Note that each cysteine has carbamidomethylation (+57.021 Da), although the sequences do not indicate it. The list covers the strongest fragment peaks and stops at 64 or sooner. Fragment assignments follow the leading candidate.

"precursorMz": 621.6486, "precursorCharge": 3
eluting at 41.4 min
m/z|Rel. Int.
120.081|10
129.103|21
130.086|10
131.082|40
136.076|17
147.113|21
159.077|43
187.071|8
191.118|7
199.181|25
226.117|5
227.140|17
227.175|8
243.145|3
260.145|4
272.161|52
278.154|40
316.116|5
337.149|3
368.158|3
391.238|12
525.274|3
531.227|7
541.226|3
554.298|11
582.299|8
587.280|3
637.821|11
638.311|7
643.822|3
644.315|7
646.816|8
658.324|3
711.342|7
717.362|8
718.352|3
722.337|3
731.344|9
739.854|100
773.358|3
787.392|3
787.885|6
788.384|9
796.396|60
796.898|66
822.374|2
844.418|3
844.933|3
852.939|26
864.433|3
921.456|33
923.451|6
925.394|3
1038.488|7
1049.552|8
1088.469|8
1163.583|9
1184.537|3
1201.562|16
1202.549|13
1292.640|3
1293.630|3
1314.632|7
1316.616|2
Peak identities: 147.113: y1+ | 278.154: y2+ | 391.238: y3+ | 554.298: y4+ | 717.362: y5+ | 864.433: y6+ | 921.456: y7+ | 1049.552: y8+ | 525.274: y8++ | 1163.583: y9+ | 582.299: y9++ | 1292.640: y10+ | 646.816: y10++ | 711.342: y11++ | 739.854: y12++ | 796.396: y13++ | 852.939: y14++ | 159.077: b2+ | 272.161: b3+ | 129.103: y1-H2O+ | 130.086: y1-NH3+ | 260.145: y2-H2O+ | 637.821: y10-H2O++ | 638.311: y10-NH3++ | 731.344: y12-NH3++ | 787.392: y13-H2O++ | 787.885: y13-NH3++ | 844.418: y14-NH3++ | 131.082: a2+ | 187.071: internal-GE | 199.181: internal-LL-CO | 227.175: internal-LL | 243.145: internal-NK | 316.116: internal-GEE | 368.158: internal-GFY | 531.227: internal-GFYY | 120.081: imm(F) | 136.076: imm(Y) | 788.384: y13-NH3++ isotope | 796.898: y13++ isotope
Leading candidate: SALLGEENKGFYYIMK 99%
Modifications: none | Formula: C86H131N19O25S | Mass error: -2.4 ppm | Bond coverage: 14 of 15 | Taxon: Homo sapiens | Observed mass: 1861.924 Da | Order not fixed by the main ion series: S1-A2

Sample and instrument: Species of origin: Homo sapiens. Fragmentation was carried out by HCD.